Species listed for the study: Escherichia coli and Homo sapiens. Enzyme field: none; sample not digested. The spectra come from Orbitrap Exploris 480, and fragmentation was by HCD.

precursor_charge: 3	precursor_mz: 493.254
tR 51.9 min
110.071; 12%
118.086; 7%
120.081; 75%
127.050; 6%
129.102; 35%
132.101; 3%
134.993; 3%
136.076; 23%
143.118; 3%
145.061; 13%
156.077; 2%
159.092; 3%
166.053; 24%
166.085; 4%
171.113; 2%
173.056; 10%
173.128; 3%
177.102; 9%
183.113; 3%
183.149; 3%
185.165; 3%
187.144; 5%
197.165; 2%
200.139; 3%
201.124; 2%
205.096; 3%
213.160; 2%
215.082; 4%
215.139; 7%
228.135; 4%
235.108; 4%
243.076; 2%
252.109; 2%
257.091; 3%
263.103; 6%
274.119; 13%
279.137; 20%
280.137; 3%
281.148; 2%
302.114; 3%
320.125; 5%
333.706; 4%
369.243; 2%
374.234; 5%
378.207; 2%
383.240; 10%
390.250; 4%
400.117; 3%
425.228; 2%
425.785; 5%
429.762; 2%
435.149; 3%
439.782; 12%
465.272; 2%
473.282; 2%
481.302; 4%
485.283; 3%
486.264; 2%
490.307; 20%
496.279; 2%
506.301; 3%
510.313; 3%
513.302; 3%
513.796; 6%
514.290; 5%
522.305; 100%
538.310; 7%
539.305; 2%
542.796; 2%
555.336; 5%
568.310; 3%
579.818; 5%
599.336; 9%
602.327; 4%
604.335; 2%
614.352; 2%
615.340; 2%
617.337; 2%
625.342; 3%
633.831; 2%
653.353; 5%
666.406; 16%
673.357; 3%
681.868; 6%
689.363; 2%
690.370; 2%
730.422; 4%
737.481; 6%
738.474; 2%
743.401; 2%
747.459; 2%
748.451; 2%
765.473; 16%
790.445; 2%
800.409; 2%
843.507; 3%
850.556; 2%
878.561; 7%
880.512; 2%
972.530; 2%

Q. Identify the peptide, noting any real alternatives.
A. DGFDPRGNIKVLM[+15.9949]
P(correct): 99%

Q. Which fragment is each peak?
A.
522.305 y9++
120.081 imm(F)
166.053 y1
490.307 y9-CH4SO++
279.137 y2
666.406 PRGNIK internal
145.061 a2
173.056 b2
177.102 GF-CO internal
215.139 y2-CH4SO
538.310 PRGNI internal
263.103 FD internal
513.796 y9-NH3++
681.868 y12++
320.125 b3
653.353 y11++
579.818 y10++
228.135 NI internal
235.108 FD-CO internal
185.165 VL-CO internal
200.139 NI-CO internal
302.114 b3-H2O
506.301 y4
435.149 b4
205.096 GF internal
673.357 y12-NH3++
378.207 y3
213.160 VL internal
425.228 PRGN internal
790.445 y7

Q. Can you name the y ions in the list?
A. y1, y2, y3, y4, y7, y9, y10, y11 and y12.